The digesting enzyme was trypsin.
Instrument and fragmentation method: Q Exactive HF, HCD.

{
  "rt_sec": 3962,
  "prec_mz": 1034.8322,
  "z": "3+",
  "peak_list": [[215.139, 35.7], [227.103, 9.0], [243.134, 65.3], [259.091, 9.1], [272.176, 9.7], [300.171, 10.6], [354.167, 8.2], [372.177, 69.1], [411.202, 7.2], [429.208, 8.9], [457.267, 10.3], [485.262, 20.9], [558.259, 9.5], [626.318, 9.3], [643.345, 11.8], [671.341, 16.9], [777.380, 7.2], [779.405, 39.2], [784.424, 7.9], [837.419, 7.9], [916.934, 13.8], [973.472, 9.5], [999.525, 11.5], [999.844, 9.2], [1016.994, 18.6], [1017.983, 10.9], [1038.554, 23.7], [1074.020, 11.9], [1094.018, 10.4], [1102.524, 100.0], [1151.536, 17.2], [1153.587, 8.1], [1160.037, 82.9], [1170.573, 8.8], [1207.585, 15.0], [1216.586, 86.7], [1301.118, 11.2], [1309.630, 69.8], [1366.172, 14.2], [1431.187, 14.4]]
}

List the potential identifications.
LEELWLDGNSLC[+57.0215]DTFRDQSTYISAIR (prob. 0.99)

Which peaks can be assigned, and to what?
215.14 = a2; 243.13 = b2; 259.09 = internal-EE; 272.18 = internal-LW-CO; 300.17 = internal-LW; 354.17 = b3-H2O; 372.18 = b3; 457.27 = a4; 485.26 = b4; 558.26 = internal-EELW; 643.35 = a5; 671.34 = b5; 779.41 = y13 2+; 784.42 = b6; 916.93 = y15 2+; 973.47 = y16 2+; 1016.99 = y17 2+; 1038.55 = y9; 1074.02 = y18 2+; 1094.02 = y19-NH3 2+; 1102.52 = y19 2+; 1153.59 = y10; 1160.04 = y20 2+; 1207.59 = y21-H2O 2+; 1216.59 = y21 2+; 1301.12 = y22-NH3 2+; 1309.63 = y22 2+; 1366.17 = y23 2+

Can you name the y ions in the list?
y9, y10, y13, y15, y16, y17, y18, y19, y20, y21, y22 and y23.